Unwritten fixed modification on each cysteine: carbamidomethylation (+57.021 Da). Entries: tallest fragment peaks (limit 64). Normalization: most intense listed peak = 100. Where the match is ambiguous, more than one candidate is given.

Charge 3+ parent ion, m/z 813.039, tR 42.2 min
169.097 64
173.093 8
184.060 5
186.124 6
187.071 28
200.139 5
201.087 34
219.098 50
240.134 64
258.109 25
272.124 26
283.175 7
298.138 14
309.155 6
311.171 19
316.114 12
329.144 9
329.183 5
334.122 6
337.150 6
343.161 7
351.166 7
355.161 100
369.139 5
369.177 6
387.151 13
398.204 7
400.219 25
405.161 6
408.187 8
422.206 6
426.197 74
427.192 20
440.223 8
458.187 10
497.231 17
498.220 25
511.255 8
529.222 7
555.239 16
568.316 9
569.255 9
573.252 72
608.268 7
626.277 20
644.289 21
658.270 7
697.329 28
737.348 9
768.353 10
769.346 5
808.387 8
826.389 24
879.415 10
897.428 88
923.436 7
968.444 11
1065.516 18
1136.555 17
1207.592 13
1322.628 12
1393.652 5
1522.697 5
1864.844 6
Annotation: 219.098 y2; 334.122 y3; 405.161 y4; 573.252 y6; 644.289 y7; 200.139 b2; 329.183 b3; 400.219 b4; 568.316 b6; 826.389 b8; 897.428 b9; 1065.516 b11; 1136.555 b12; 1207.592 b13; 1322.628 b14; 1393.652 b15; 697.329 b15++; 1522.697 b16; 1864.844 b20; 201.087 y2-H2O; 316.114 y3-H2O; 387.151 y4-H2O; 458.187 y5-H2O; 555.239 y6-H2O; 626.277 y7-H2O; 311.171 b3-H2O; 240.134 b5-H2O++; 808.387 b8-H2O; 879.415 b9-H2O; 169.097 AP internal; 187.071 AD internal; 258.109 AAD internal; 272.124 AEA internal; 298.138 EAP internal; 329.144 AAAD internal; 343.161 AEAA internal; 355.161 PAAD internal; 369.177 AEAP internal; 426.197 PAAAD internal; 497.231 PAAADA internal; 498.220 PAEEA internal
Call: KAEAPAEEAPAAADAEAAEAPAADAE, confident, 99%
PTMs: none; Elemental formula: C101H157N27O43; Monoisotopic mass: 2436.0929 Da; Intensity explained: 85%; Observed mass: 2436.095 Da

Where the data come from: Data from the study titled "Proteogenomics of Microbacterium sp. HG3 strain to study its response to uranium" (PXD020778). Taxonomy: Microbacterium sp. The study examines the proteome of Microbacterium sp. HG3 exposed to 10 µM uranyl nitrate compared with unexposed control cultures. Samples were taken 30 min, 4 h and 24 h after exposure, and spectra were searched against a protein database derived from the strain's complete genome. Sample conditions: strain: HG3. The enzyme used for digestion was trypsin. Analysis was carried out on Q Exactive HF.